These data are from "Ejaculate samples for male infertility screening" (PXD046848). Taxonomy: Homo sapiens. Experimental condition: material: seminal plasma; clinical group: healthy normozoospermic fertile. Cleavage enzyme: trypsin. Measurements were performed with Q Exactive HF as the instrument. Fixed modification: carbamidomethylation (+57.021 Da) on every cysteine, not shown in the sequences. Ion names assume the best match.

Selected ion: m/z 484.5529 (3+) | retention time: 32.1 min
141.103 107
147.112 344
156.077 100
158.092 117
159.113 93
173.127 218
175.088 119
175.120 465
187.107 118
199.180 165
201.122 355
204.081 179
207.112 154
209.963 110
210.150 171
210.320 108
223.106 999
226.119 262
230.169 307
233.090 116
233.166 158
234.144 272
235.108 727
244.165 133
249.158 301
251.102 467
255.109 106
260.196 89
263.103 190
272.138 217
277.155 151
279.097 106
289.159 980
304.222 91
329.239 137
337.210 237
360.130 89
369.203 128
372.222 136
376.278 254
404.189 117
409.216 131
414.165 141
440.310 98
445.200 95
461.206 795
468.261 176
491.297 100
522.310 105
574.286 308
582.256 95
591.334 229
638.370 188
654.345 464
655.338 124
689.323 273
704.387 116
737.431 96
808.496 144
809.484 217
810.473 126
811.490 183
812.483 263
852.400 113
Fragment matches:
175.120: y1+ +R
289.159: y2+ +N
404.189: y3+ +N(deam)
461.206: y4+ +G
574.286: y5+ +L
689.323: y6+ +D
852.400: y7+ +Y
251.102: b2+ +SY
414.165: b3+ +Y
158.092: y1-NH3+
272.138: y2-NH3+
233.090: b2-H2O+
582.256: b5-H2O+
223.106: a2+
Interpretation: SYYSVYDLGN(deam)NR - likely, 65%; SYYSVYDLGNN(deam)R - unlikely, 30%
Same sequence; the site is what is uncertain.
Source protein: Gastricsin (PGC, P20142); Measured neutral mass: 1450.637 Da